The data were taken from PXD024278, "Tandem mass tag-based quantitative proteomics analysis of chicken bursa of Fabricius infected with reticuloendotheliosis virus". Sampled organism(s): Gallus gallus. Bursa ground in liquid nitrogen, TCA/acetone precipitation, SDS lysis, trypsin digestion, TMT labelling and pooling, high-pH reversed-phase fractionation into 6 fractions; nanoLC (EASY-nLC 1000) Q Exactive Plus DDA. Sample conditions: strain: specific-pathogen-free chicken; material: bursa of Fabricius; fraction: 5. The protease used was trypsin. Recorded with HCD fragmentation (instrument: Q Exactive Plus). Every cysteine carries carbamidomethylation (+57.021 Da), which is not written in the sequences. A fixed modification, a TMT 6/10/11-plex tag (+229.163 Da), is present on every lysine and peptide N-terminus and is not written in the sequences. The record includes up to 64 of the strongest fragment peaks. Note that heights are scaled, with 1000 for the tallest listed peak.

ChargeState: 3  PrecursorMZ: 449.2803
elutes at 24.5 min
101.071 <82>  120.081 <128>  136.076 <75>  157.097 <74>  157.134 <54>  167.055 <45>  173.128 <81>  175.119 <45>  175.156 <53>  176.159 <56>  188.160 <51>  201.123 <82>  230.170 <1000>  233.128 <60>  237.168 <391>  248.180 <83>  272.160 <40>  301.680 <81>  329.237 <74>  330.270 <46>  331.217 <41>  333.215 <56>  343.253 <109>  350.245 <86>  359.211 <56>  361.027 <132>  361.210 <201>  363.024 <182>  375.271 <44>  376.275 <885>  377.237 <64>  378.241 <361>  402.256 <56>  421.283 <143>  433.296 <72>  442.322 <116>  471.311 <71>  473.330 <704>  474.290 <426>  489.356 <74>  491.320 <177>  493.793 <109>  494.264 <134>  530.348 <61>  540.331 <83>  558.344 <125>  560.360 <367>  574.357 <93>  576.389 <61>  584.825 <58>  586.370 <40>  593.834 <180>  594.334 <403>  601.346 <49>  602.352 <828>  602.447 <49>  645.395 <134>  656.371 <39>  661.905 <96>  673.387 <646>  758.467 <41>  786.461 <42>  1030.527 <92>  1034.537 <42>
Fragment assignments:
ion	m/z
immonium Q	101.071
internal-IS-CO	173.128
internal-IS	201.123
tag ion	230.170
y2^2	237.168
internal-AIS	272.160
a1	333.215
b1	361.210
y1	376.275
y2	473.330
b2	474.290
y3	560.360
a3	574.357
b3	602.352
a4	645.395
b4-NH3	656.371
b4	673.387
b5	786.461
Proposed peptide: MLQAISPK
Probability correct: 0.99
Modifications: only the fixed ones; Molecular formula: C55[13C]8H110N12[15N]2O15S; Precursor mass error: -1.1 ppm; Share of listed intensity explained: 58%; Backbone bonds with an ion: 7 of 7; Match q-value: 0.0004; From protein: choline-phosphate cytidylyltransferase (PCYT1A, A0A8V0YIW5); Location: 333-340; Order taken from the database: none